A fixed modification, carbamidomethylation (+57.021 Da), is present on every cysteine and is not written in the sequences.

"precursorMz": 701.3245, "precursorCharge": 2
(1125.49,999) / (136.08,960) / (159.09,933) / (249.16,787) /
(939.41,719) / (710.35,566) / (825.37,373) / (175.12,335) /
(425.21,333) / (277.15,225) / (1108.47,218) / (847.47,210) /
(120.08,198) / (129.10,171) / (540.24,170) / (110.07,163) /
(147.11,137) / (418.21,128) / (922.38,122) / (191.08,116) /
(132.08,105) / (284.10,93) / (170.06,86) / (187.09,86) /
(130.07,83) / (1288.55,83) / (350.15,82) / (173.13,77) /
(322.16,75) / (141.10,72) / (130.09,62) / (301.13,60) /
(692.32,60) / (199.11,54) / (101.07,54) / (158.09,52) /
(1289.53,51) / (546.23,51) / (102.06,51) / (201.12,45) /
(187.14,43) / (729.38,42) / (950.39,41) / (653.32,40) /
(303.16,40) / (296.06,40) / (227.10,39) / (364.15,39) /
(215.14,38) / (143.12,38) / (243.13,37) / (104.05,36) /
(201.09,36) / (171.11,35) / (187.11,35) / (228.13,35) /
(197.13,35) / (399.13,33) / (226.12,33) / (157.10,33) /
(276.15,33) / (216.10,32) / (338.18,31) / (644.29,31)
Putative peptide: IYWNDGLDSYR
Reliability: 99%
Modifications: none | Elemental formula: C64H88N16O20 | Calculated mass: 1400.6361 Da | Cleavages seen: 10 of 10 | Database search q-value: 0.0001 | Organism: Danio rerio | Precursor neutral mass: 1400.634 Da | Stretches of unproven order: none
Labelled peaks:
136.08  Imm-Y
143.12  int(GL-CO)
158.09  y(1)-NH3
159.09  Imm-W
171.11  int(GL)
175.12  y(1)
249.16  a(2)
277.15  b(2)
301.13  int(WN)
322.16  int(YW-CO)
338.18  y(2)
350.15  int(YW)
425.21  y(3)
540.24  y(4)
653.32  y(5)
710.35  y(6)
825.37  y(7)
922.38  y(8)-NH3
939.41  y(8)
1108.47  y(9)-NH3
1125.49  y(9)
1288.55  y(10)

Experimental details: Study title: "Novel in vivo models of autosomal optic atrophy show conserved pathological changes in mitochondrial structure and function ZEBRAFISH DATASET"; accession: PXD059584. The sample comes from Danio rerio. Sample details: material: larval heads. Protease for the digest: trypsin. MS used: Q Exactive. Peaks come from MaxQuant's processed lists, in which most multiply charged fragments are given as 1+.